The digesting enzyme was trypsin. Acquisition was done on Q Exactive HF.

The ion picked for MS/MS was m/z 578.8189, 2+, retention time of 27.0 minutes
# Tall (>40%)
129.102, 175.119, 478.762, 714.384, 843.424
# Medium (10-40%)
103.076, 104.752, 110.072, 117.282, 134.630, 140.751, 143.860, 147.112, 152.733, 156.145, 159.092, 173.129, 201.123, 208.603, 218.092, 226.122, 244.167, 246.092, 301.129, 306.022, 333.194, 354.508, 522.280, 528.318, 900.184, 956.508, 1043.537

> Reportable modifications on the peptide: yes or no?
No.

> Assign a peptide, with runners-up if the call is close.
LSLEGERQPK (0.99)

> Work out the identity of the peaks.
129.102 (y1-H2O), 147.112 (y1), 173.129 (a2), 201.123 (b2), 244.167 (y2), 478.762 (y8++), 522.280 (y9++), 528.318 (y4), 714.384 (y6), 843.424 (y7), 956.508 (y8), 1043.537 (y9)

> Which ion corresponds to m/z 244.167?
Ion: y2. m/z: 244.167. Corresponds to the last 2 residues (PK), charge 1+.

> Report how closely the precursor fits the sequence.
The calculated m/z comes out at 578.8197, for an error of -1.3 ppm.